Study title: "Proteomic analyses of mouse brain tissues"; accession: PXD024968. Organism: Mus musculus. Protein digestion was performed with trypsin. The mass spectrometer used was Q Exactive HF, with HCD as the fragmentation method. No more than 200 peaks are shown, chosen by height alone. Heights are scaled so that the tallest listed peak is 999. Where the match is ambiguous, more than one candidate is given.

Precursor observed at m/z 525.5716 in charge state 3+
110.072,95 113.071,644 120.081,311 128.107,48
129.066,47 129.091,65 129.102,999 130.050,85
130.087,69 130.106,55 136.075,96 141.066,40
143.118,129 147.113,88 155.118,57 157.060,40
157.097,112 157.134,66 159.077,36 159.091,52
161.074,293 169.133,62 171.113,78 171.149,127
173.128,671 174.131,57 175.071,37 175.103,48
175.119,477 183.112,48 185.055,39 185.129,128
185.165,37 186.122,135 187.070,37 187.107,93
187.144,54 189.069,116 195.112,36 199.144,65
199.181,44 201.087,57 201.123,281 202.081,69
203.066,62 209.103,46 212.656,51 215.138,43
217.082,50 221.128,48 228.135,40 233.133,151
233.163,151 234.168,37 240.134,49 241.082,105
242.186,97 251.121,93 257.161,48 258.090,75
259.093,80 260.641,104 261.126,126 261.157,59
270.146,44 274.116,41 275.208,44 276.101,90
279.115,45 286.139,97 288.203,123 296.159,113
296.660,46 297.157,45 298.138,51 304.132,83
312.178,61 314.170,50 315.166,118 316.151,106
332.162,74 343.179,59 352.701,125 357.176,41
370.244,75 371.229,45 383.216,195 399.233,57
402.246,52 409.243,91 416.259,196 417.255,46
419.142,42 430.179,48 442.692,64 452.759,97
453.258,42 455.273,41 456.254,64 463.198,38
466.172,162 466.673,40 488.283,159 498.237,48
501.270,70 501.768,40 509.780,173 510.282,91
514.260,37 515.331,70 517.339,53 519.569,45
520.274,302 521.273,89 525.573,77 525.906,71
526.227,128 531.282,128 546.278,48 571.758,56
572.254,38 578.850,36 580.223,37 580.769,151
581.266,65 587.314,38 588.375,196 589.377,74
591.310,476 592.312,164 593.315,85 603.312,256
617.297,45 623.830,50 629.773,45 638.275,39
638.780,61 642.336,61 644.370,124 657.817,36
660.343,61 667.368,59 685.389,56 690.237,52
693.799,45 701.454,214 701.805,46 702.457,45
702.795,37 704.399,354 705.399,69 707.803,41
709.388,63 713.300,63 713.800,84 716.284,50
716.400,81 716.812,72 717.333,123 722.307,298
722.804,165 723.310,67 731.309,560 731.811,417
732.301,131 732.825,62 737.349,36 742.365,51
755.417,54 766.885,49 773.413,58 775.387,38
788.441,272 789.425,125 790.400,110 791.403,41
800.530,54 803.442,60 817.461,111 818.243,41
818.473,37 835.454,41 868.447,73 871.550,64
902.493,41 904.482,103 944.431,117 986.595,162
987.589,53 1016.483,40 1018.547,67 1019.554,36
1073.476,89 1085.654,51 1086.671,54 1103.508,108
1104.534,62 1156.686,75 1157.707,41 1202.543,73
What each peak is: 175.119 y1, 288.203 y2, 416.259 y3, 531.282 y4, 644.370 y5, 442.692 y7 2+, 580.769 y9 2+, 638.275 y10 2+, 731.309 y12 2+, 171.113 b2, 399.233 y3-NH3, 514.260 y4-NH3, 314.170 y5-NH3 2+, 571.758 y9-H2O 2+, 629.773 y10-NH3 2+, 693.799 y11-H2O 2+, 722.307 y12-H2O 2+, 143.118 a2, 519.569 parent-H2O 3+, 525.573 parent 3+, 136.075 imm. Y, 525.906 parent 3+ iso1, 572.254 y9-H2O 2+ iso1, 581.266 y9 2+ iso1, 638.780 y10 2+ iso1, 722.804 y12-H2O 2+ iso1, 723.310 y12-H2O 2+ iso2, 731.811 y12 2+ iso1
Possible identities: {"IGEDYISDLDQLR + a calcium ion in place of two protons (+37.947 Da) (site open)": "fairly confident"}
Protein match: Glycogen phosphorylase, muscle form (Pygm, Q9WUB3); Location: 508-520; Taxon: Mus musculus